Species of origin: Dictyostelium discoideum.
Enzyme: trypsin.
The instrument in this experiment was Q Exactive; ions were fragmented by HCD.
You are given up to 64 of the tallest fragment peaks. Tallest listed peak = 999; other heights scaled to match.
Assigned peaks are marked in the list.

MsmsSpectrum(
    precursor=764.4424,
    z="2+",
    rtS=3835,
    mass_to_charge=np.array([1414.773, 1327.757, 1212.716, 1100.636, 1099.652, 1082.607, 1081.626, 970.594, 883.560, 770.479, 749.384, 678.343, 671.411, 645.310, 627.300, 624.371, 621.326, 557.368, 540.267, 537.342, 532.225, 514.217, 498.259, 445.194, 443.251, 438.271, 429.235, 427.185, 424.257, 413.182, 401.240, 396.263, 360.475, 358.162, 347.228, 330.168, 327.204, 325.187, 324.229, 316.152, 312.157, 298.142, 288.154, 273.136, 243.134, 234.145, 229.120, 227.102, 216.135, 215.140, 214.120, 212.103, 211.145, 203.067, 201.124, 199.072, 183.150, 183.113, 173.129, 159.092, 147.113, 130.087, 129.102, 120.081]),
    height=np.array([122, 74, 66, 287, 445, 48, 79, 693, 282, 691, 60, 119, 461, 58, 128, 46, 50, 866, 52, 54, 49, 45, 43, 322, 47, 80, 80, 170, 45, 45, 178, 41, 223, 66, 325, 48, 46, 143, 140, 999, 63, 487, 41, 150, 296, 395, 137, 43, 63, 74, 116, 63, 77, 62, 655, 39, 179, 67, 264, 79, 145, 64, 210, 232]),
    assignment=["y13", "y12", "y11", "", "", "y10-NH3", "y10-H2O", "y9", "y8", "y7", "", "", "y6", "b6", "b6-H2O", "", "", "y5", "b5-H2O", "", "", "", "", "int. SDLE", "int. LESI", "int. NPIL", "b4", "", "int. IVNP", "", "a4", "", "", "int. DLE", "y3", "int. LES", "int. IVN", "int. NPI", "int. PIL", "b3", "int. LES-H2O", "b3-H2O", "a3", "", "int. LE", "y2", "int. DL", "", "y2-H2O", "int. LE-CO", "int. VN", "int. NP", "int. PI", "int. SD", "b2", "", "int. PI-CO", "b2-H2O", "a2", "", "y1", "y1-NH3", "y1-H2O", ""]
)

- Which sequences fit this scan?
  ISDLESIVNPILSK (confidence 0.99)

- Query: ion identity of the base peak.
  The peak at m/z 316.152 is the ion b3, which here means the first 3 residues (ISD), charge 1+.